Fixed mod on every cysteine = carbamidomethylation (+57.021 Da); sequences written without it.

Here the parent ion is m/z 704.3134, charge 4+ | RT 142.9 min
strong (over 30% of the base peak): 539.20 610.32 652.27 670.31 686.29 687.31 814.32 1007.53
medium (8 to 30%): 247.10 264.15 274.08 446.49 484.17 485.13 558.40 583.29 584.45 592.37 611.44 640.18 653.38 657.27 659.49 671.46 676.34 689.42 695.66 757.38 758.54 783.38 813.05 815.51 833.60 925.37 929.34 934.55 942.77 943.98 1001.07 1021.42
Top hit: QYPIVSIEDGLDESDWDGFAYQTK with a potassium ion in place of a proton (+37.956 Da) (unlocalised)
Assignment confidence: low
Precursor neutral mass: 2813.224 Da
Peak identities:
- y5, 610.32
- y4, 539.20
- b6-H2O, 670.31
- y7, 814.32
- y17 2+, 1007.53
- b5-H2O, 583.29
- y5 13C, 611.44
- b4-H2O, 484.17
- y6, 757.38
- y16 2+, 942.77
- b7-H2O, 783.38
- b17 2+, 1001.07
- y7 13C, 815.51
- y6 13C, 758.54
- y11 2+, 659.49
- b6-H2O 13C, 671.46
- y8, 929.34
- b2-H2O, 274.08
- a2, 264.15
- y9 2+, 558.40

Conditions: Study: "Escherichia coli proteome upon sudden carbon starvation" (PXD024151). Organism: Escherichia coli. Experimental condition: material: cells. Digestion was done with trypsin. Instrument: LTQ Orbitrap Elite (fragmentation by CID). Fragments were measured at unit resolution, so match them within 0.5 m/z.